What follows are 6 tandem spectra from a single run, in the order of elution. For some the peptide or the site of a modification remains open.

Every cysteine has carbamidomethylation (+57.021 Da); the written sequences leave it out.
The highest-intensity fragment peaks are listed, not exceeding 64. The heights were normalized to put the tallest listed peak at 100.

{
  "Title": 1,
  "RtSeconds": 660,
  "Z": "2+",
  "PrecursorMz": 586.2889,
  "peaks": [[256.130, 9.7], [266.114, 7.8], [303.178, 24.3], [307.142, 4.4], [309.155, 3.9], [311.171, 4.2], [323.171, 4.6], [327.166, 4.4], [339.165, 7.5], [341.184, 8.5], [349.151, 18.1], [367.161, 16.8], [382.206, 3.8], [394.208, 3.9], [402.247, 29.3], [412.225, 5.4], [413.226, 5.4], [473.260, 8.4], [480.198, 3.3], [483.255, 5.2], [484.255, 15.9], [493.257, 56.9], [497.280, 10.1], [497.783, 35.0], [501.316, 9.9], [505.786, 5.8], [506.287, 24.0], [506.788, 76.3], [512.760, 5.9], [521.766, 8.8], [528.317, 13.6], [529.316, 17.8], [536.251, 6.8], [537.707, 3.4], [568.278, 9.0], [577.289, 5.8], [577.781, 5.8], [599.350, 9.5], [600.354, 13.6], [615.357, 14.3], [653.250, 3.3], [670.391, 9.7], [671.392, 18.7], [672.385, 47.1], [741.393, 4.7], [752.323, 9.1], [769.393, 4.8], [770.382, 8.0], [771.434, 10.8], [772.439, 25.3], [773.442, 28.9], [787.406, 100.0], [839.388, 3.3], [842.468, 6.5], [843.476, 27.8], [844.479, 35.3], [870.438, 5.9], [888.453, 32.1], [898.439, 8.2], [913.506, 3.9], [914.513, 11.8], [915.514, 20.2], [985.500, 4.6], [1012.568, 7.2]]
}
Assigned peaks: 303.178 [y2], 402.247 [y3], 501.316 [y4], 615.357 [y5], 672.385 [y6], 787.406 [y7], 394.208 [y7^2+], 888.453 [y8], 985.500 [y9], 493.257 [y9^2+], 521.766 [y10^2+], 770.382 [y7-17], 870.438 [y8-18], 484.255 [y9-18^2+], 512.760 [y10-18^2+], 266.114 [b3-18], 367.161 [b4-18], 653.250 [b7-18], 752.323 [b8-18], 256.130 [a3], 577.289 [p-18^2+], 577.781 [p-17^2+]
Suggested sequence: EGPTN(deam)GNVVQR (99%)

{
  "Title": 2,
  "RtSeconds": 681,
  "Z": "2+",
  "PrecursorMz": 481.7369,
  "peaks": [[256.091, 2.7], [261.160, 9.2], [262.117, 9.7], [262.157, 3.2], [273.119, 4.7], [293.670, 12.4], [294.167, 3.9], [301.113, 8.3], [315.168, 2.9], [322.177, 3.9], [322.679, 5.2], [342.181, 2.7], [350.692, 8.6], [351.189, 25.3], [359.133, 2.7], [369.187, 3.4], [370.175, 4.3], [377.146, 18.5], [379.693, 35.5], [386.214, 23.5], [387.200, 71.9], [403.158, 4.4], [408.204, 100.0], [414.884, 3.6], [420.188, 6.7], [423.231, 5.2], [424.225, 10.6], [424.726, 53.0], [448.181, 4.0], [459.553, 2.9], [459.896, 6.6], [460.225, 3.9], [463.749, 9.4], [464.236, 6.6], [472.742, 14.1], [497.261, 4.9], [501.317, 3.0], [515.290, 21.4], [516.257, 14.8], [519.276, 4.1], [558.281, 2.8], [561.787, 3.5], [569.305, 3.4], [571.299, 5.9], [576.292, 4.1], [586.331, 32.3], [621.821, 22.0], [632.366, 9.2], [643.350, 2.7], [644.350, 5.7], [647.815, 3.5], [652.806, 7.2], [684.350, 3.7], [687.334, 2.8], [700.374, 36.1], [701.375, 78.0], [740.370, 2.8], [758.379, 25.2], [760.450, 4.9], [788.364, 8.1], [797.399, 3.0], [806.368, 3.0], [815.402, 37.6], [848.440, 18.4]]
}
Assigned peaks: 387.200 [y3], 515.290 [y4], 586.331 [y5], 293.670 [y5^2+], 758.379 [y7], 379.693 [y7^2+], 815.402 [y8], 408.204 [y8^2+], 262.117 [b3], 377.146 [b4], 448.181 [b5], 788.364 [b8], 273.119 [y2-17], 369.187 [y3-18], 370.175 [y3-17], 569.305 [y5-17], 342.181 [y6-18^2+], 740.370 [y7-18], 797.399 [y8-18], 359.133 [b4-18], 420.188 [a5], 301.113 [internal GGDA], 315.168 [internal DAK]
Suggested sequence: FGGDAKPDR (99%)

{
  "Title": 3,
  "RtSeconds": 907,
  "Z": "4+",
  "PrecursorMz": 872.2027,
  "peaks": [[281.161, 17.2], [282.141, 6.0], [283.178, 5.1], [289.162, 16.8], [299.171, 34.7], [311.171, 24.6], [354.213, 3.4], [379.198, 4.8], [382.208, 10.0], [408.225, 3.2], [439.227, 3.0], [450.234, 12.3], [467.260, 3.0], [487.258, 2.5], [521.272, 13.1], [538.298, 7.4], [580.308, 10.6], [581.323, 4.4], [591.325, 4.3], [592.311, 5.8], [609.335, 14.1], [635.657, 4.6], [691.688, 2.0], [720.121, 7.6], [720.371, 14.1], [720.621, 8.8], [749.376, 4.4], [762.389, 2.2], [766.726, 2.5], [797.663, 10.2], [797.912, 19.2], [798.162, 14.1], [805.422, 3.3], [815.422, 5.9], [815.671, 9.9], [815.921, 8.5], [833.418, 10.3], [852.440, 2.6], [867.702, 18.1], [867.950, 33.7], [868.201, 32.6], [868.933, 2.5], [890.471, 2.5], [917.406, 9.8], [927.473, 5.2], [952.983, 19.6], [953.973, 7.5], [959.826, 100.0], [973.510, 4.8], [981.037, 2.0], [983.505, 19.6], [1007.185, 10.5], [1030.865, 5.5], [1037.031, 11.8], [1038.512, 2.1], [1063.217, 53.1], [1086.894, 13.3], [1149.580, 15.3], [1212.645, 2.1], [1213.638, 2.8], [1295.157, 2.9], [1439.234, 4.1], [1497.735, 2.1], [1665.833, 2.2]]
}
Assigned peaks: 289.162 [y2], 917.406 [y10], 1497.735 [y16], 749.376 [y16^2+], 1665.833 [y18], 833.418 [y18^2+], 868.933 [y19^2+], 952.983 [y21^2+], 635.657 [y21^3+], 1037.031 [y23^2+], 691.688 [y23^3+], 1149.580 [y25^2+], 766.726 [y25^3+], 1213.638 [y26^2+], 927.473 [y29^3+], 1439.234 [y30^2+], 959.826 [y30^3+], 983.505 [y31^3+], 1007.185 [y32^3+], 1030.865 [y33^3+], 1063.217 [y34^3+], 797.663 [y34^4+], 1086.894 [y35^3+], 815.422 [y35^4+], 299.171 [b3], 467.260 [b5], 538.298 [b6], 609.335 [b7], 281.161 [b3-18], 282.141 [b3-17], 379.198 [b4-17], 450.234 [b5-17], 521.272 [b6-17], 591.325 [b7-18], 592.311 [b7-17], 867.702 [p-18^4+], 867.950 [p-17^4+], 311.171 [internal APAA], 354.213 [internal QKP], 408.225 [internal PAAAP], 439.227 [internal PQAAA], 580.308 [internal PPEQK], 797.912 [y34^4+ iso1], 798.162 [y34^4+ iso2], 815.671 [y35^4+ iso1], 815.921 [y35^4+ iso2], 868.201 [p-17^4+ iso1]
Suggested sequence: QVAPAAAPPEQKPQPAPAAPAPQAAAK(me)PASSGGGDNR (35%)

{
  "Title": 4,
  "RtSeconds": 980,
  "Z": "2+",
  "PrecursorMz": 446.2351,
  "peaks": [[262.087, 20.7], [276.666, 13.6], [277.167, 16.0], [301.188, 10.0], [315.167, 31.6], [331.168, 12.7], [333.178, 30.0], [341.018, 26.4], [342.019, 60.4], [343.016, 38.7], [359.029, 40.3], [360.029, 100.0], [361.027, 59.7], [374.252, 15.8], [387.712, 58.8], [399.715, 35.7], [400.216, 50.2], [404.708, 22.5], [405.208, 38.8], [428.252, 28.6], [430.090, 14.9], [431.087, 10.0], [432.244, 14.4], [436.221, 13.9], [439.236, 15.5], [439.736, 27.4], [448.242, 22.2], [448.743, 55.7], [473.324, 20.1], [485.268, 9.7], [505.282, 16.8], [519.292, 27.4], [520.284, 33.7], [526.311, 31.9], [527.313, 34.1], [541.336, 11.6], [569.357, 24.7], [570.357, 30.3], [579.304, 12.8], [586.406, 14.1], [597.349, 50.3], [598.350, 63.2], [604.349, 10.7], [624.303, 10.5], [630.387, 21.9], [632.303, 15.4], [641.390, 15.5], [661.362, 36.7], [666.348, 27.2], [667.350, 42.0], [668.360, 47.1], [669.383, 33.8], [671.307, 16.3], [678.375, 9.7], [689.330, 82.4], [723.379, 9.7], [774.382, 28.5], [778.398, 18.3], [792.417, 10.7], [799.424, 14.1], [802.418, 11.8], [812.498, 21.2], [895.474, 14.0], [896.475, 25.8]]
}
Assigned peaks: 630.387 [y6], 262.087 [b2], 632.303 [b5], 689.330 [b6], 802.418 [b7]
Suggested sequence: TCKELGIA (60%)

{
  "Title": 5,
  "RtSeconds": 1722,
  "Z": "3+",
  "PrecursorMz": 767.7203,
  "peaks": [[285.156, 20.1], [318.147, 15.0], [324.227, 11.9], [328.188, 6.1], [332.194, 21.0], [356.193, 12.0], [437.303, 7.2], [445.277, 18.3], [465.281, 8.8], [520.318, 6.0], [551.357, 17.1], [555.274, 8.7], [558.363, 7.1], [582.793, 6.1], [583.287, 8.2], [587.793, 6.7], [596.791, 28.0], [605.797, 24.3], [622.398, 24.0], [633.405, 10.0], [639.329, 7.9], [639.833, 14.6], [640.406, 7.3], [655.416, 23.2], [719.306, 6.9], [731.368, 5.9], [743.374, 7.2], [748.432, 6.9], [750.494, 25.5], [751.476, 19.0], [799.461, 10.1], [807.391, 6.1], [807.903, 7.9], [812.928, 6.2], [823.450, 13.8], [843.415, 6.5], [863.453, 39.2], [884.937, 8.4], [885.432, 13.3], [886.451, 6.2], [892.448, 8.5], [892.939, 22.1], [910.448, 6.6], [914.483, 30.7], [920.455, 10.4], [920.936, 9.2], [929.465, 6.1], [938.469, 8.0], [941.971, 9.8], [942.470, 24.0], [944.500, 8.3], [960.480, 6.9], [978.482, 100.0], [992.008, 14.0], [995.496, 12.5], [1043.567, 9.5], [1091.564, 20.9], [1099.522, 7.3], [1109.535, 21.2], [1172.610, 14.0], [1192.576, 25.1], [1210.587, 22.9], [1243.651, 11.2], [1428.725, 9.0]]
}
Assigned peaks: 285.156 [b3], 356.193 [b4], 731.368 [b7], 944.500 [b9], 1043.567 [b10], 1172.610 [b11], 1243.651 [b12], 1428.725 [b14], 743.374 [b15^2+], 807.903 [b16^2+], 843.415 [b17^2+], 929.465 [b19^2+], 884.937 [b18-18^2+], 885.432 [b18-17^2+], 920.455 [b19-18^2+], 920.936 [b19-17^2+]
Suggested sequence: GVQAFEVGRVEAGQGEATAVIDP selected as M+1 (99%)

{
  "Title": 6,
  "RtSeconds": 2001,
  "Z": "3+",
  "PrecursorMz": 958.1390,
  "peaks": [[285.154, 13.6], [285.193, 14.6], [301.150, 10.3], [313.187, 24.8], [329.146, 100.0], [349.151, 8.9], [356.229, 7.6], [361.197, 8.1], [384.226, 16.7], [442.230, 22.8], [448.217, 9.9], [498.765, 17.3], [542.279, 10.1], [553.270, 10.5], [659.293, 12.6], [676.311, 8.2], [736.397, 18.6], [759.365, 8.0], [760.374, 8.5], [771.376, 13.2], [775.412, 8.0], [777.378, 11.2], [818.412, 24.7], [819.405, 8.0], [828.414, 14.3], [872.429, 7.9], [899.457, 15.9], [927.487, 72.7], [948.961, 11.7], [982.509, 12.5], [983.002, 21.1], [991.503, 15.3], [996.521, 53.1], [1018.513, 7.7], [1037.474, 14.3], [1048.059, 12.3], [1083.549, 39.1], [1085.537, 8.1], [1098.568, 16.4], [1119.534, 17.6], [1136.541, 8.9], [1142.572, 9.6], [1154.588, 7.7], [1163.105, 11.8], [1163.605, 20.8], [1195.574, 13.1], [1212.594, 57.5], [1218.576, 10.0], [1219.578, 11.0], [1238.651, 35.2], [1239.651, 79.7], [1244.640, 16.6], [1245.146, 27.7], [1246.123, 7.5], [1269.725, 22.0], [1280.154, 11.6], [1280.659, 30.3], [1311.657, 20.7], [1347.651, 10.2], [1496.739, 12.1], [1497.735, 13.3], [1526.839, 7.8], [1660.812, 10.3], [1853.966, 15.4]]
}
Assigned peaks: 736.397 [y7], 899.457 [y8], 996.521 [y9], 498.765 [y9^2+], 1083.549 [y10], 542.279 [y10^2+], 1311.657 [y12], 1496.739 [y14], 329.146 [b3], 442.230 [b4], 1212.594 [b11], 1195.574 [b11-17], 301.150 [a3], 285.154 [internal GQV], 349.151 [internal YGQ], 448.217 [internal YGQV], 553.270 [internal PNVNQ], 1497.735 [y14 iso1]
Suggested sequence: NDVLPNVNQFAYGQVESPYGSGQFIK selected as M+1 (80%)

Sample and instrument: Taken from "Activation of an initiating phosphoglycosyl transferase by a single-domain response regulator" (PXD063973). Species of origin: Myxococcus xanthus DK 1622. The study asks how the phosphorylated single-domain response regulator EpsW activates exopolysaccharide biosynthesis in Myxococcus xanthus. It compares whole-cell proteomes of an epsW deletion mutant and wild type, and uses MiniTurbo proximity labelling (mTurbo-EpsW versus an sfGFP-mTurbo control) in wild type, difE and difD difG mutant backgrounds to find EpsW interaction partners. Cleaved with trypsin. The fragmentation method was HCD, and the measurements were made on Orbitrap Exploris 480.